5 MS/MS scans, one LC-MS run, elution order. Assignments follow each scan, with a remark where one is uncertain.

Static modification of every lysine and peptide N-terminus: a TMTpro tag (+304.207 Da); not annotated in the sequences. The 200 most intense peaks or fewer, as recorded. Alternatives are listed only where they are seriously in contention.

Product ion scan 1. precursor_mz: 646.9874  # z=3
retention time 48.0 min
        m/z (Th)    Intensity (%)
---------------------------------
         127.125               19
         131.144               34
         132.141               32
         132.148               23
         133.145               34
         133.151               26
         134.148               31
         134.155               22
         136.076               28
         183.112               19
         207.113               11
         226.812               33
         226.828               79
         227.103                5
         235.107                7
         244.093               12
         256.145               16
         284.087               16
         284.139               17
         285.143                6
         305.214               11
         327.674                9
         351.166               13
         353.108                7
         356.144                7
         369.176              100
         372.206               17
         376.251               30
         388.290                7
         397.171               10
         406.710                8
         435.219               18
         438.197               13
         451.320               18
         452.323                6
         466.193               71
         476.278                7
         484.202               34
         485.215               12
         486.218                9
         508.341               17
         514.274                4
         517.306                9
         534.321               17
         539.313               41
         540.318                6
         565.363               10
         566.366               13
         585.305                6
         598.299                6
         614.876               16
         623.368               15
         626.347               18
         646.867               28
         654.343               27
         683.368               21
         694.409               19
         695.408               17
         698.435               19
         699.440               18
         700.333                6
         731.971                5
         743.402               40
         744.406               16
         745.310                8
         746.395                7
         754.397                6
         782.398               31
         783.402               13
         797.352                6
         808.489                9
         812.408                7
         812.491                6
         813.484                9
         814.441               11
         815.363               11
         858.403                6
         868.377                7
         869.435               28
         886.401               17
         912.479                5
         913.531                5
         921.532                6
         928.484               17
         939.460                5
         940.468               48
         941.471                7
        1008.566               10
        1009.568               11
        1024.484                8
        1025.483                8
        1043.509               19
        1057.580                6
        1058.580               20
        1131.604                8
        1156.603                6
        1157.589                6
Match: AYSGEGAIADDAGNVS(-18.01)R (80%)
Precursor neutral mass: 1937.940 Da
Assigned peaks: y5 at 514.274 | y6 +A at 585.305 | y7 +D at 700.333 | y8 +D at 815.363 | y9 +A at 886.401 | b1 +A at 376.251 | b2 +Y at 539.313 | b3 +S at 626.347 | b4 +G at 683.368 | b5 +E at 812.408 | b6 +G at 869.435 | b7 +A at 940.468 | y8-H2O at 797.352 | a7 at 912.479 | int(GEG) at 244.093 | immonium Y at 136.076 | cleaved tag at 305.214 | tag reporter at 127.125 | tag reporter at 131.144 | tag reporter at 132.141 | tag reporter at 132.148 | tag reporter at 133.145 | tag reporter at 133.151 | tag reporter at 134.148 | tag reporter at 134.155 | b2 13C at 540.318 | b7 13C at 941.471

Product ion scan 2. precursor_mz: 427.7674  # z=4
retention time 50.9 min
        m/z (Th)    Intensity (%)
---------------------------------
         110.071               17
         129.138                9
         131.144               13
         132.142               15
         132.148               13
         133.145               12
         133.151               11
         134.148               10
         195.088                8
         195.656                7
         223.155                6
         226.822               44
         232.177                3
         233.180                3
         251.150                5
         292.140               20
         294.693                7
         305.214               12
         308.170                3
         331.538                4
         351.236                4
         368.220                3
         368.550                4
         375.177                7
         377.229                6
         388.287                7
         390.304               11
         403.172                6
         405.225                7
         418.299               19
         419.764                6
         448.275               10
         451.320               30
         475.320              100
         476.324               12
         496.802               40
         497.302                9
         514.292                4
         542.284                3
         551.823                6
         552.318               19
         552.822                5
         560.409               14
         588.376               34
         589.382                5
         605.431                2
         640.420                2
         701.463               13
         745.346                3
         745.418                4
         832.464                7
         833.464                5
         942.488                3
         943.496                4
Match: IGIQPGHIHK (99%)
Chemical formula: C66[13C]14H132N18[15N]4O18
Matched intensity: 80%
Cleavages seen: 8 of 9
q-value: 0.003
Precursor neutral mass: 1707.040 Da
Assigned peaks: y1 +K at 451.320 | y2 +H at 588.376 | y2²⁺ at 294.693 | y3 +I at 701.463 | y3²⁺ at 351.236 | y4²⁺ +H at 419.764 | y5²⁺ +G at 448.275 | y6²⁺ +P at 496.802 | y6³⁺ at 331.538 | b1 +I at 418.299 | b2 +G at 475.320 | y7-NH3²⁺ at 552.318 | a1 at 390.304 | a3 at 560.409 | int(GH) at 195.088 | int(HI-CO) at 223.155 | int(HI) at 251.150 | int(PGH) at 292.140 | int(GHI) at 308.170 | int(PGHI) at 405.225 | int(PGHIH) at 542.284 | immonium H at 110.071 | cleaved tag at 305.214 | tag reporter at 129.138 | tag reporter at 131.144 | tag reporter at 132.142 | tag reporter at 132.148 | tag reporter at 133.145 | tag reporter at 133.151 | tag reporter at 134.148 | b2 13C at 476.324 | y6²⁺ 13C at 497.302 | y7-NH3²⁺ 13C at 552.822 | y2 13C at 589.382

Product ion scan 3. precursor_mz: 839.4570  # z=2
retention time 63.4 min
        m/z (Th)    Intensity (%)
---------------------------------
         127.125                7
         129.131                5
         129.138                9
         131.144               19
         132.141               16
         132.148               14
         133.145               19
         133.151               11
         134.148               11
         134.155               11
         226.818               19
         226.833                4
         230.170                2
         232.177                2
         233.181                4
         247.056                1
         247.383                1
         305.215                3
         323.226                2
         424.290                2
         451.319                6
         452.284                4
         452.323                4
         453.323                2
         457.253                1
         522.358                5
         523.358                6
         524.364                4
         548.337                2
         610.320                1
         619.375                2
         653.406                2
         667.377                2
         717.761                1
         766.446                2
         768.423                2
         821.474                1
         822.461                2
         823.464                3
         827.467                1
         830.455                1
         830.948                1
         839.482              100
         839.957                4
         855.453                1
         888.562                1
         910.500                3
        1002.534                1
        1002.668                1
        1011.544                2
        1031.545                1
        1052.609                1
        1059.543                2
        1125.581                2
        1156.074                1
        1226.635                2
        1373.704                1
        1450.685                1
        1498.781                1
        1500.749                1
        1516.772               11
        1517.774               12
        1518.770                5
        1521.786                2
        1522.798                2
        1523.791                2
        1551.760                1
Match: FTNTSGFAN(-17.03)K (75%)
Precursor neutral mass: 1676.899 Da
Assigned peaks: y1 +K at 451.319 | y2 +N(-17.03) at 548.337 | y3 +A at 619.375 | y4 +F at 766.446 | y5 +G at 823.464 | y6 +S at 910.500 | y7 +T at 1011.544 | y8 +N at 1125.581 | y9 +T at 1226.635 | b1 +F at 452.284 | b3 +TN at 667.377 | b4 +T at 768.423 | b5 +S at 855.453 | b7 +GF at 1059.543 | a1 at 424.290 | a7 at 1031.545 | p-H2O²⁺ at 830.455 | cleaved tag at 305.215 | tag reporter at 127.125 | tag reporter at 129.131 | tag reporter at 129.138 | tag reporter at 131.144 | tag reporter at 132.141 | tag reporter at 132.148 | tag reporter at 133.145 | tag reporter at 133.151 | tag reporter at 134.148 | tag reporter at 134.155 | y1 13C at 452.323 | y1 13C2 at 453.323

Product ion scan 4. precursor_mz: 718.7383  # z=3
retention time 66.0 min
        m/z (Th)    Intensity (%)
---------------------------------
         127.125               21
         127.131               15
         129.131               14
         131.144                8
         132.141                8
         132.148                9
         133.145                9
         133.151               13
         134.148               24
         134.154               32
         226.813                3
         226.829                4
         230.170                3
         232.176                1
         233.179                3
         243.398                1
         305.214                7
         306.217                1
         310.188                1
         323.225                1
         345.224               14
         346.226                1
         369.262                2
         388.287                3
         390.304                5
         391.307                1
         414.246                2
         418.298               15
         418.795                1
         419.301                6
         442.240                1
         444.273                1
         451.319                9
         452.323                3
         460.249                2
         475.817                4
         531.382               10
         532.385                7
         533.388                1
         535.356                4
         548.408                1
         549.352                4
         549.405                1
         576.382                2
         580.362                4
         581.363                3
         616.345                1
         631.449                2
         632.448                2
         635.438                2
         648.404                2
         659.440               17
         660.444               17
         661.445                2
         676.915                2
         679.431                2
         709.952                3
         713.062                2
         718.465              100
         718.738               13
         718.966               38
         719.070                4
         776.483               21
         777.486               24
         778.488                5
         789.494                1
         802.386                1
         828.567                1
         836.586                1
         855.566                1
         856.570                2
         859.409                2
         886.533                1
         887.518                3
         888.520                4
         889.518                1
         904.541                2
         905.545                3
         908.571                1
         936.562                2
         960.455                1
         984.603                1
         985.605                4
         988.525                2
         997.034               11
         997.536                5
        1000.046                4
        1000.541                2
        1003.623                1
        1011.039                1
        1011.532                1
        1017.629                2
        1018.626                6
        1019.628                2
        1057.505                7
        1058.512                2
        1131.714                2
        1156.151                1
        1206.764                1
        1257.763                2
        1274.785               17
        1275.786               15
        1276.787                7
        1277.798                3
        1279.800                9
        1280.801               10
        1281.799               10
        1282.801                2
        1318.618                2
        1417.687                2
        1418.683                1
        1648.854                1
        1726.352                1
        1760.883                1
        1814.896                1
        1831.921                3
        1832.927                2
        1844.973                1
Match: KVNFPTGPMNN(+0.98)GLR (90%)
Chemical formula: C83[13C]14H158N22[15N]4O26S
Matched intensity: 32%
Cleavages seen: 9 of 13
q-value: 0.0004
Protein match: FAD dependent oxidoreductase domain-containing protein (Bd3778, Q6MGY8)
Protein's organism: Bdellovibrio bacteriovorus
Precursor neutral mass: 2153.193 Da
Assigned peaks: y3 +GLR at 345.224 | y4 +N(+0.98) at 460.249 | y7 +PMN at 802.386 | y8 +G at 859.409 | y9 +T at 960.455 | y10 +P at 1057.505 | y12 +NF at 1318.618 | y13 +V at 1417.687 | b1²⁺ +K at 369.262 | b2 +V at 836.586 | b3²⁺ +N at 475.817 | b4²⁺ +F at 549.352 | b6²⁺ +PT at 648.404 | b7²⁺ +G at 676.915 | y4-H2O at 442.240 | p-NH3³⁺ at 713.062 | p³⁺ at 718.738 | cleaved tag at 305.214 | tag reporter at 127.125 | tag reporter at 127.131 | tag reporter at 129.131 | tag reporter at 131.144 | tag reporter at 132.141 | tag reporter at 132.148 | tag reporter at 133.145 | tag reporter at 133.151 | tag reporter at 134.148 | tag reporter at 134.154 | cleaved tag 13C at 306.217 | y3 13C at 346.226 | p³⁺ 13C at 719.070 | y10 13C at 1058.512 | y13 13C at 1418.683

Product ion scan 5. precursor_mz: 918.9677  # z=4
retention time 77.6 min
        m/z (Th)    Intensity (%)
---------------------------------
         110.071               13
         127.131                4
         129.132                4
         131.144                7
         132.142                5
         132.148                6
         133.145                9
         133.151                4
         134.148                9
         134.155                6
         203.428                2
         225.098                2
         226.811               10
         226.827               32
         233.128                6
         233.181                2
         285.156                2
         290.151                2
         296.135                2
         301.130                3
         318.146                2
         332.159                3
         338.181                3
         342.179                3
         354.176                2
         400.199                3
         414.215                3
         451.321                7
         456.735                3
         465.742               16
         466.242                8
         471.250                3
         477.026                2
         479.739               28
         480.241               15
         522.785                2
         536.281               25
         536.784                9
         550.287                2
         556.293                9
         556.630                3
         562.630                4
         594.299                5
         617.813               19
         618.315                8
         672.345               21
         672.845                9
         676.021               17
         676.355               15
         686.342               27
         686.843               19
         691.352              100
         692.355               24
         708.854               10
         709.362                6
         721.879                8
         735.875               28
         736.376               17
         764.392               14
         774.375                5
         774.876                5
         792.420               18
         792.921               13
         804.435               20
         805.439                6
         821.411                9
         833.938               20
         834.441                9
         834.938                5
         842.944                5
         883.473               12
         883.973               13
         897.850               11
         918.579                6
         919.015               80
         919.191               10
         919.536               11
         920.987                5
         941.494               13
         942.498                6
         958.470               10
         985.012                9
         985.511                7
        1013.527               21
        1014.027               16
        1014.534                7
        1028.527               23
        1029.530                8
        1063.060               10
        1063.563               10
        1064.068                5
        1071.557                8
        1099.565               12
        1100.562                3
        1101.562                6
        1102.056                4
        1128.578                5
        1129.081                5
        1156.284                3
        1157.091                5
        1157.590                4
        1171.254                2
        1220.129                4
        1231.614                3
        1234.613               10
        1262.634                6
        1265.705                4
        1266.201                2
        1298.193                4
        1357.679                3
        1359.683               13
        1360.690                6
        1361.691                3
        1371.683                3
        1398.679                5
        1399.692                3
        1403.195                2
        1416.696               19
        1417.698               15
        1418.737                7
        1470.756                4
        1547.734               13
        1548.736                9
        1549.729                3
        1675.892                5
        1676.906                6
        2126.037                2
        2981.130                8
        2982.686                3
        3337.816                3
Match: GWTDGHLYHVITVGQGVMGPYASHIPQQYR at M+1 (99%)
Chemical formula: C161[13C]7H248N44[15N]2O45S
Matched intensity: 74%
Cleavages seen: 23 of 29
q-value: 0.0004
Protein match: Cytochrome c domain-containing protein (Bd1611, Q6MML6)
Protein's organism: Bdellovibrio bacteriovorus
Precursor neutral mass: 3671.842 Da (M+1 peak)
Assigned peaks: y2 +YR at 338.181 | y4 +QQ at 594.299 | y5 +P at 691.352 | y6 +I at 804.435 | y7 +H at 941.494 | y7²⁺ at 471.250 | y8 +S at 1028.527 | y9 +A at 1099.565 | y9²⁺ at 550.287 | y10 +Y at 1262.634 | y11 +P at 1359.683 | y12 +G at 1416.696 | y12²⁺ at 708.854 | y13 +M at 1547.734 | y13²⁺ at 774.375 | y20²⁺ at 1101.562 | b4 at 764.392 | b5 +G at 821.411 | b6 +H at 958.470 | b6²⁺ at 479.739 | b7 +L at 1071.557 | b7²⁺ at 536.281 | b8 +Y at 1234.613 | b8²⁺ at 617.813 | b9 +H at 1371.683 | b9²⁺ at 686.342 | b10 +V at 1470.756 | b10²⁺ at 735.875 | b11²⁺ +I at 792.420 | b12²⁺ +T at 842.944 | b14²⁺ +VG at 920.987 | b15²⁺ +Q at 985.012 | b16²⁺ +G at 1013.527 | b16³⁺ at 676.021 | b17²⁺ +V at 1063.060 | b18²⁺ +M at 1128.578 | b19²⁺ +G at 1157.091 | y12-H2O at 1398.679 | b12-H2O²⁺ at 833.938 | b13-H2O²⁺ at 883.473 | int(SH) at 225.098 | int(VGQ) at 285.156 | int(ASH) at 296.135 | int(YH) at 301.130 | int(GPY) at 318.146 | int(PYA) at 332.159 | int(VGQG) at 342.179 | int(PQQ) at 354.176 | int(YHV) at 400.199 | int(HLY) at 414.215 | immonium H at 110.071 | tag reporter at 127.131 | tag reporter at 129.132 | tag reporter at 131.144 | tag reporter at 132.142 | tag reporter at 132.148 | tag reporter at 133.145 | tag reporter at 133.151 | tag reporter at 134.148 | tag reporter at 134.155 | b6²⁺ 13C at 480.241 | b7²⁺ 13C at 536.784 | b8²⁺ 13C at 618.315 | b16³⁺ 13C at 676.355 | b9²⁺ 13C at 686.843 | y5 13C at 692.355 | y12²⁺ 13C at 709.362 | b10²⁺ 13C at 736.376 | y13²⁺ 13C at 774.876 | b11²⁺ 13C at 792.921 | y6 13C at 805.439 | b12-H2O²⁺ 13C at 834.441 | b12-H2O²⁺ 13C2 at 834.938 | b13-H2O²⁺ 13C at 883.973 | y7 13C at 942.498 | b15²⁺ 13C at 985.511 | b16²⁺ 13C at 1014.027 | b16²⁺ 13C2 at 1014.534 | y8 13C at 1029.530 | b17²⁺ 13C at 1063.563 | b17²⁺ 13C2 at 1064.068 | y9 13C at 1100.562 | y20²⁺ 13C at 1102.056 | b18²⁺ 13C at 1129.081 | b19²⁺ 13C at 1157.590 | y11 13C at 1360.690 | y11 13C2 at 1361.691 | y12-H2O 13C at 1399.692 | y12 13C at 1417.698 | y13 13C at 1548.736 | y13 13C2 at 1549.729

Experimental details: For digestion, trypsin was used. Spectra from Orbitrap Fusion Lumos.